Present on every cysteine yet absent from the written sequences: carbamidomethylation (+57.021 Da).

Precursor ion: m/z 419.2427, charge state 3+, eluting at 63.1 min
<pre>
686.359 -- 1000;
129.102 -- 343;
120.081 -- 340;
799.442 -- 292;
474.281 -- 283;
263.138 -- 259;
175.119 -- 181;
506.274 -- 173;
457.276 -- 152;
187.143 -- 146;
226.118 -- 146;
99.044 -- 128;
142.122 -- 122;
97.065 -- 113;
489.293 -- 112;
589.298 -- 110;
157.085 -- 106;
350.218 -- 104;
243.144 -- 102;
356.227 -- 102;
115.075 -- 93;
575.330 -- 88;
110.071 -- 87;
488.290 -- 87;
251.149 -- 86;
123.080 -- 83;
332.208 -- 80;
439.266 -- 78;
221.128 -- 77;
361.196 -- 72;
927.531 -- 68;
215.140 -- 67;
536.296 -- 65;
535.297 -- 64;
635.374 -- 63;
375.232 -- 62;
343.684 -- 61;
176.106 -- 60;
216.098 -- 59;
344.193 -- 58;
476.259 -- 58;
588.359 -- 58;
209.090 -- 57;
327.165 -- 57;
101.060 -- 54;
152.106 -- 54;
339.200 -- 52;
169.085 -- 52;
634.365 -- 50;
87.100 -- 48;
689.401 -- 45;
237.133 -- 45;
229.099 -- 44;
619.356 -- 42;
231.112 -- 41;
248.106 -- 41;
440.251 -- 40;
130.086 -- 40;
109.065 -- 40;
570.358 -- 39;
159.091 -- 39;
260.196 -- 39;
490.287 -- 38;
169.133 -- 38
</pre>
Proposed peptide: LTNKLPDLWR (99%)
Chemical formula: C58H94N16O15
Monoisotopic mass: 1254.7085 Da
Precursor mass error: -1.7 ppm
Bond coverage: 8 of 9
Taxon: Homo sapiens
Order not shown by the fragments: L1-T2
Peak assignments:
175.119,y1
361.196,y2
474.281,y3
589.298,y4
686.359,y5
343.684,y5(2+)
799.442,y6
927.531,y7
215.140,b2
457.276,b4
570.358,b5
439.266,b4-H2O
440.251,b4-NH3
187.143,a2
344.193,internal-TNK
356.227,internal-NKL
159.091,imm W

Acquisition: Sample species: Homo sapiens. Sample conditions: material: lung tissue; clinical group: lung adenocarcinoma tumor; method: nanoLC-MS/MS, Q Exactive Plus, data-dependent, label-free. Proteins were proteolysed with trypsin. The fragmentation method was HCD.